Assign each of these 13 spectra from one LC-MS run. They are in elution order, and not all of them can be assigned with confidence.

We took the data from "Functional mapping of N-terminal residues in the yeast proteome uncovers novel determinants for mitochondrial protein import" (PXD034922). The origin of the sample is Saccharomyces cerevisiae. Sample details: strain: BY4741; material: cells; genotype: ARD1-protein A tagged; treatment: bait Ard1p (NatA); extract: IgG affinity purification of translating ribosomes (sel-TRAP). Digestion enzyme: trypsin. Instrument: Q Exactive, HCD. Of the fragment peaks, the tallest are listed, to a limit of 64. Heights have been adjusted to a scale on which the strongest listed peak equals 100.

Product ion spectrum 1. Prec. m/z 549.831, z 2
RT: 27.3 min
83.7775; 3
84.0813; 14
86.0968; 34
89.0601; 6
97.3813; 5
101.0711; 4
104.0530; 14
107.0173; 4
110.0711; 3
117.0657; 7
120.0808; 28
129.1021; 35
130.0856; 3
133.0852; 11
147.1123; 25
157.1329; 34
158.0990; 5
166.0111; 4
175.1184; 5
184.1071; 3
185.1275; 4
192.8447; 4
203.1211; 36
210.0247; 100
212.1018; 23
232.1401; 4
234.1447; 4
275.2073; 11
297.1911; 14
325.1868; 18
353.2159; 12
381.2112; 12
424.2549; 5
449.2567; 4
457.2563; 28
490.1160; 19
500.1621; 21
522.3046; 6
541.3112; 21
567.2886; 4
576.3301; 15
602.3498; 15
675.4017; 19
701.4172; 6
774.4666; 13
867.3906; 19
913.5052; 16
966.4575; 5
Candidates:
#1 [+26.0157]-QGLVVSVDKK | strong
Ions assigned:
147.11  y1
275.21  y2
576.33  y5
675.40  y6
774.47  y7
212.10  b2
325.19  b3
424.25  b4
129.10  y1-H2O
130.09  y1-NH3
184.11  a2
297.19  a3
541.31  precursor-NH3^2
84.08  Imm-K-NH3
86.10  Imm-L/I
101.07  Imm-Q

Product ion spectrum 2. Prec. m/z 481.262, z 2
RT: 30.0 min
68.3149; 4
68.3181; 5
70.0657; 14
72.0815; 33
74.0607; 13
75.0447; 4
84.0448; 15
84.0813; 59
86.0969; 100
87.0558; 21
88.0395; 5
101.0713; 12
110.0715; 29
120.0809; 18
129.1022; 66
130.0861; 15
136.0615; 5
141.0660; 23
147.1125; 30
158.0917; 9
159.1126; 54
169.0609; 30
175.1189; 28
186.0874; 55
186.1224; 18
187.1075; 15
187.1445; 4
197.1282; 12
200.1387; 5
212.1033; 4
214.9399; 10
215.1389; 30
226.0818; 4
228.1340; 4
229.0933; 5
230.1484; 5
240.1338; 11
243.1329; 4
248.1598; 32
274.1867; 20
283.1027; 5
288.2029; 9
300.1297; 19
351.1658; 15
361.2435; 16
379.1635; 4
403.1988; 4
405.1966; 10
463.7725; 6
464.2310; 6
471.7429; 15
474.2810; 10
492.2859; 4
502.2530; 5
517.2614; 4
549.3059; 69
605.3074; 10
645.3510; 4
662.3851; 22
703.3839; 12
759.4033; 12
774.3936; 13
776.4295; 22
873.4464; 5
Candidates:
#1 ANNLGMLTK | very strong
Ions assigned:
147.11  y1
248.16  y2
361.24  y3
492.29  y4
549.31  y5
662.39  y6
776.43  y7
186.09  b2
300.13  b3
129.10  y1-H2O
130.09  y1-NH3
230.15  y2-H2O
759.40  y7-NH3
873.45  y8-NH3
169.06  b2-NH3
283.10  b3-NH3
158.09  a2
187.14  LT-CO internal
197.13  LT-H2O internal
200.14  NL-CO internal
215.14  LT internal
228.13  NL internal
229.09  NN internal
403.20  GMLT internal
74.06  Imm-T
84.08  Imm-K-NH3
86.10  Imm-L/I
87.06  Imm-N

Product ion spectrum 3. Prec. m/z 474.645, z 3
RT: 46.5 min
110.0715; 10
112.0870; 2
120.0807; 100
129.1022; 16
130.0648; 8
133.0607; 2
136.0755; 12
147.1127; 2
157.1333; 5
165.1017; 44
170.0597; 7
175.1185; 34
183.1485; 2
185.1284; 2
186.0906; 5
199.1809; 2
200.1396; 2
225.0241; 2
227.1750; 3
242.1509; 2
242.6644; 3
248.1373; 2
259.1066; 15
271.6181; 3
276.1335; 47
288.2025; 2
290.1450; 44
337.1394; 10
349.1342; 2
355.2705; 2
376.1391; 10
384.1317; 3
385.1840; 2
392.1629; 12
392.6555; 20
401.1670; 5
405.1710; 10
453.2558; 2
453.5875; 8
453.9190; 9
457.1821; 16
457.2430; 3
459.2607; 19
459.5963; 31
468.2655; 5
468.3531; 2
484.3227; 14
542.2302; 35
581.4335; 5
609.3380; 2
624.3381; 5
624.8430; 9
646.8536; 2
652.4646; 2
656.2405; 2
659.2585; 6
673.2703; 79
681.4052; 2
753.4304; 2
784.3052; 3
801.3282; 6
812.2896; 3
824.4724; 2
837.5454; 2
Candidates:
#1 KLIIIAANTPVLR | strong
Ions assigned:
175.12  y1
288.20  y2
484.32  y4
242.66  y4^2
355.27  b3
468.35  b4
581.43  b5
652.46  b6
837.55  b8
681.41  y6-H2O
753.43  y7-NH3
824.47  y8-NH3
112.09  Imm-R-NH3

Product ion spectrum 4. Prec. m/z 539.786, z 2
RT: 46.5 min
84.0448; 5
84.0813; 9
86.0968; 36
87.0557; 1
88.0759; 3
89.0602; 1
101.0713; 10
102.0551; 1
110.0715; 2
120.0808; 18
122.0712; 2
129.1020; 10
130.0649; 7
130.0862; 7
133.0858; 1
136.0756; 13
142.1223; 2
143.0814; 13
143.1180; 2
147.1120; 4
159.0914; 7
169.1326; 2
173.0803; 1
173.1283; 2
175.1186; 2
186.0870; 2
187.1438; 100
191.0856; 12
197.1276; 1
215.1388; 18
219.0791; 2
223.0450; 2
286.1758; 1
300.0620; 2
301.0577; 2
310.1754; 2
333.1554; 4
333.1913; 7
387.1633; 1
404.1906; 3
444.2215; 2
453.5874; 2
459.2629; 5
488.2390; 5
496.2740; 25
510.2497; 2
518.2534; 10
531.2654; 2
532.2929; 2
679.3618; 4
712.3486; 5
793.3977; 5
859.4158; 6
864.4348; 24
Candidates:
#1 TIANFAQWK | very strong
Ions assigned:
147.11  y1
333.19  y2
679.36  y5
793.40  y6
864.43  y7
215.14  b2
286.18  b3
129.10  y1-H2O
130.09  y1-NH3
444.22  y3-NH3
197.13  b2-H2O
187.14  a2
186.09  AN internal
333.16  ANF internal
404.19  ANFA internal
84.04  Imm-Q-NH3
84.08  Imm-K-NH3
86.10  Imm-L/I
87.06  Imm-N
101.07  Imm-Q
120.08  Imm-F
159.09  Imm-W

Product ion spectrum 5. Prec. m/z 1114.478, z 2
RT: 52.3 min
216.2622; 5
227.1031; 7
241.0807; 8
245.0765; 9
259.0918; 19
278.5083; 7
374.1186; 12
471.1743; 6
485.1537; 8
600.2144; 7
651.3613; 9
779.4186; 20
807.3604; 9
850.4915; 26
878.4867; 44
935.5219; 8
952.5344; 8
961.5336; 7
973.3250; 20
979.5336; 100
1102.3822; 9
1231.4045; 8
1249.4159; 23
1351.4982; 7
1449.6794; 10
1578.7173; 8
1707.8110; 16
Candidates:
#1 RLAFYQVTPEEDEEEDEE | strong
Ions assigned:
1249.42  y10
651.36  b5
779.42  b6
878.49  b7
979.53  b8
1449.68  b12
1578.72  b13
1707.81  b14
259.09  y2-H2O
374.12  y3-H2O
1231.40  y10-H2O
961.53  b8-H2O
850.49  a7
227.10  PE internal
245.08  ED internal
471.17  PEED internal
600.21  PEEDE internal

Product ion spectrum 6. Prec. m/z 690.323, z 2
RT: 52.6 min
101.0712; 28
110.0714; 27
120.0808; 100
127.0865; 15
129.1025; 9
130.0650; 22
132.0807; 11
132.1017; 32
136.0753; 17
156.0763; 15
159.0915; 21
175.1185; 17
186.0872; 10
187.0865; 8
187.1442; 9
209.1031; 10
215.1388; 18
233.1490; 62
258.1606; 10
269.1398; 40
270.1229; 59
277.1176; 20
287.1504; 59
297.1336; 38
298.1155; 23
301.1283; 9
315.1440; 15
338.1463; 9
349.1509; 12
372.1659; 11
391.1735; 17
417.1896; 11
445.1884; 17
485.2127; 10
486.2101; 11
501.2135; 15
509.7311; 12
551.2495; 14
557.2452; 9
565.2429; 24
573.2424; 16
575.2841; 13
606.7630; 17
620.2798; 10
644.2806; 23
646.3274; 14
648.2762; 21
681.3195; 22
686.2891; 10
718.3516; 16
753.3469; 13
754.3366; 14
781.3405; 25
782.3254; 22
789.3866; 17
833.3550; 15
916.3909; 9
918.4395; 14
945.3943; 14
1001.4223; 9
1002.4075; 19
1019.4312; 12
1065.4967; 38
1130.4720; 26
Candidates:
#1 QWFEAHYGQTL | very strong
Ions assigned:
132.10  y1
233.15  y2
718.35  y6
789.39  y7
1065.50  y9
315.14  b2
1019.43  b8
215.14  y2-H2O
297.13  b2-H2O
298.12  b2-NH3
445.19  b3-NH3
573.24  b4-H2O
644.28  b5-H2O
781.34  b6-H2O
782.33  b6-NH3
391.17  b6-H2O^2
945.39  b7-NH3
1001.42  b8-H2O
1002.41  b8-NH3
501.21  b8-H2O^2
1130.47  b9-NH3
565.24  b9-H2O^2
101.07  a1
287.15  a2
681.32  precursor-H2O^2
186.09  GQ internal
209.10  AH internal
277.12  FE internal
301.13  HY internal
338.15  EAH internal
349.15  YGQ internal
372.17  AHY internal
485.21  FEAH internal
486.21  HYGQ internal
110.07  Imm-H
120.08  Imm-F
136.08  Imm-Y
159.09  Imm-W

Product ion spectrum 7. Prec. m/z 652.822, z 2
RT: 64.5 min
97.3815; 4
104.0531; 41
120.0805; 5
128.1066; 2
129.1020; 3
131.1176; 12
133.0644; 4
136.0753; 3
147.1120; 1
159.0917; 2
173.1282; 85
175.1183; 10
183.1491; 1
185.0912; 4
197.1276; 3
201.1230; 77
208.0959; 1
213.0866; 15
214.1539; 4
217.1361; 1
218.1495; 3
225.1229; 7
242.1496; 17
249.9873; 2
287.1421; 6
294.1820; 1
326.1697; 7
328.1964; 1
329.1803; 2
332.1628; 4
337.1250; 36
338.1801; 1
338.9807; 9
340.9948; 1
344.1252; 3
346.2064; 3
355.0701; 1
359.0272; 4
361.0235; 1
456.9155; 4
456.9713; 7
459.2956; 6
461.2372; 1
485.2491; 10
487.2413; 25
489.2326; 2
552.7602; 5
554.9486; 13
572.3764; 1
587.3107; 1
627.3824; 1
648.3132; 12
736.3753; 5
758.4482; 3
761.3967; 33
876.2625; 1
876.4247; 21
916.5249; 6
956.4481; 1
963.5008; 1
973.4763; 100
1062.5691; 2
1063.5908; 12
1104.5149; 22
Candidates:
#1 SIMPDLYFYR | very strong
Ions assigned:
175.12  y1
338.18  y2
485.25  y3
648.31  y4
761.40  y5
876.42  y6
973.48  y7
487.24  y7^2
1104.51  y8
552.76  y8^2
201.12  b2
332.16  b3
956.45  y7-NH3
173.13  a2
185.09  PD-CO internal
213.09  PD internal
326.17  PDL internal
344.13  MPD internal
489.23  PDLY internal
104.05  Imm-M
120.08  Imm-F
136.08  Imm-Y

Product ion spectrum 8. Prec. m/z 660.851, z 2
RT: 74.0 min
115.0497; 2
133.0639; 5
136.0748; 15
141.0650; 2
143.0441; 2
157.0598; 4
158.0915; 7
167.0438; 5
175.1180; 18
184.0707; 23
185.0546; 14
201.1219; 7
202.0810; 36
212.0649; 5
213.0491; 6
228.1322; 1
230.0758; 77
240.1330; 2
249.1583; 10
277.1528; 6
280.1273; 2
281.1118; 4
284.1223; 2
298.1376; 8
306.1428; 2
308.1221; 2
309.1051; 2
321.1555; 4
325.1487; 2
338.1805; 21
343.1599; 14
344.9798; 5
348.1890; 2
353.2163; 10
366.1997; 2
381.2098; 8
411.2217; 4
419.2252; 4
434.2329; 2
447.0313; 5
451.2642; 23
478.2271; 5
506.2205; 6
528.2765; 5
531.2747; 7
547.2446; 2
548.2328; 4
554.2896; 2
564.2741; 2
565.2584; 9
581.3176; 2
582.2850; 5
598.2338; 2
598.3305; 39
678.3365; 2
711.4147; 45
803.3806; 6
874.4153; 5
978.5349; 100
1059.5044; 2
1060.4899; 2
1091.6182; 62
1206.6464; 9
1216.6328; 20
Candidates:
#1 NDIN[-17.0265]GLLFLYR | moderate
Ions assigned:
175.12  y1
338.18  y2
451.26  y3
598.33  y4
711.41  y5
978.53  y8
1091.62  y9
1206.65  y10
230.08  b2
343.16  b3
158.09  y1-NH3
321.16  y2-NH3
434.23  y3-NH3
212.06  b2-H2O
213.05  b2-NH3
325.15  b3-H2O
202.08  a2
249.16  LY-CO internal
277.15  LY internal
381.21  IN[-17.0265]GL internal
136.07  Imm-Y

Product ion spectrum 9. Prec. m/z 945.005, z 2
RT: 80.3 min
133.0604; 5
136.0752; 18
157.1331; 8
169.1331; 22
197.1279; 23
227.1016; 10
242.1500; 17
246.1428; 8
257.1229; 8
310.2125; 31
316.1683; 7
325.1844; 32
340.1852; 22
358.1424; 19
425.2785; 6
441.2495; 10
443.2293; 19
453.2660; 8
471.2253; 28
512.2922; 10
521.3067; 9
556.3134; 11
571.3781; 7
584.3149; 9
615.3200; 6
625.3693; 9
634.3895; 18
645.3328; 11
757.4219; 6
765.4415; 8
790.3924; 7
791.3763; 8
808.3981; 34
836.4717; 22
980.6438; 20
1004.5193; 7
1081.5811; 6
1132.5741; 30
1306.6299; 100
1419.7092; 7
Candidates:
#1 LQQQFYPVQPVLMAIN | strong
Ions assigned:
133.06  y1
246.14  y2
757.42  y7
242.15  b2
645.33  b5
808.40  b6
1004.52  b8
1132.57  b9
790.39  b6-H2O
791.38  b6-NH3
310.21  PVL internal
316.17  LMA internal
325.18  PVQ internal
441.25  PVLM internal
512.29  PVLMA internal
521.31  PVQPV internal
625.37  PVLMAI internal
634.39  PVQPVL internal
136.08  Imm-Y

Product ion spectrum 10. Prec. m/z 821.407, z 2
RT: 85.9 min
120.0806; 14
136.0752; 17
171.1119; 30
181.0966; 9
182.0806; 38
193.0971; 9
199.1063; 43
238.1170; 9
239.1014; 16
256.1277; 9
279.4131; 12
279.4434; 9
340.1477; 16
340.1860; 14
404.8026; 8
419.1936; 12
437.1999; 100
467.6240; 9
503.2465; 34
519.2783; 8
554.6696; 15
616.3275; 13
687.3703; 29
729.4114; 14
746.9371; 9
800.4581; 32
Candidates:
#1 APIEYLLFEEPTGY | strong
Ions assigned:
182.08  y1
239.10  y2
340.15  y3
437.20  y4
687.37  b6
800.46  b7
419.19  y4-H2O
171.11  PT-CO internal
181.10  PT-H2O internal
199.11  PT internal
238.12  PTG-H2O internal
256.13  PTG internal
340.19  PIE internal
503.25  PIEY internal
519.28  IEYL internal
616.33  PIEYL internal
729.41  PIEYLL internal
120.08  Imm-F
136.08  Imm-Y

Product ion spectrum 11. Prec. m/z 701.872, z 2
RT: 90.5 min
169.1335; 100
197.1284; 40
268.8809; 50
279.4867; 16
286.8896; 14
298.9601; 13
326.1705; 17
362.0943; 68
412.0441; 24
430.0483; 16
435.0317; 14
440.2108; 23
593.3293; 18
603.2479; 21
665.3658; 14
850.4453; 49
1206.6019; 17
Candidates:
#1 PVENIWADIFAK | strong
Ions assigned:
593.33  y5
850.45  y7
197.13  b2
326.17  b3
440.21  b4
169.13  a2

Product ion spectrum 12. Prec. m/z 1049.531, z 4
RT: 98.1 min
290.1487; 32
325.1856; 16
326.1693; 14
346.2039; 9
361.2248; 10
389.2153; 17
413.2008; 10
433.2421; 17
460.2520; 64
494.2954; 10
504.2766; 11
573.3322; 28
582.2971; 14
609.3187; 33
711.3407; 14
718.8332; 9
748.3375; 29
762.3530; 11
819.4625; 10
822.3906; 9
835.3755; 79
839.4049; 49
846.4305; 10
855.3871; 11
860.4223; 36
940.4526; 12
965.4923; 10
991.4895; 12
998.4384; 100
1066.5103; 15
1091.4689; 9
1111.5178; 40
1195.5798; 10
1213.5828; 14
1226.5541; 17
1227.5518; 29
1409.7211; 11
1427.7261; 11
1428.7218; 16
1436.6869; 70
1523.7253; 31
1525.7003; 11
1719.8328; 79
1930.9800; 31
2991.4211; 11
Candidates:
#1 AAFVAIGN[+0.9840]TYGFLTPNLWAEQPLPVSPLDIYSDEASAQK | strong
Ions assigned:
346.20  y3
433.24  y4
504.28  y5
748.34  y7
835.38  y8
998.44  y9
1111.52  y10
1226.55  y11
1436.69  y13
1523.73  y14
762.35  y14^2
1719.83  y16
860.42  y16^2
965.49  y18^2
290.15  b3
389.22  b4
460.25  b5
573.33  b6
846.43  b9
1066.51  b11
1213.58  b12
1427.73  b14
991.49  b10-H2O
1195.58  b12-H2O
1409.72  b14-H2O
361.22  a4
325.19  PNL internal
326.17  PLD internal
413.20  SPLD internal
494.30  PLPVS internal
582.30  PNLWA internal
609.32  PVSPLD internal
711.34  PNLWAE internal
1428.72  b14 13C

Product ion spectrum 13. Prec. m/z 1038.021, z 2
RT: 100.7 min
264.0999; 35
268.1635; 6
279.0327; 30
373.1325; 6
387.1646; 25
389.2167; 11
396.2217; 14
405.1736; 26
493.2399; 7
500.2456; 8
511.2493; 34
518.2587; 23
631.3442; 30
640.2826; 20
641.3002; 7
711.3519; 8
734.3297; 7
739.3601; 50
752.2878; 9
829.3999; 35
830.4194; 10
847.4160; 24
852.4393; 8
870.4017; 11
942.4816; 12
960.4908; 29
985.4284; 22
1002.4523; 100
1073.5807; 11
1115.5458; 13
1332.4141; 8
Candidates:
#1 EFQIIDTLLPGLQDEVMN | strong
Ions assigned:
264.10  y2
1002.45  y9
1115.55  y10
405.17  b3
518.26  b4
631.34  b5
847.42  b7
960.49  b8
1073.58  b9
985.43  y9-NH3
387.16  b3-H2O
500.25  b4-H2O
829.40  b7-H2O
942.48  b8-H2O
268.16  LPG internal
373.13  QDE internal
389.22  FQI internal
396.22  PGLQ internal
511.25  PGLQD internal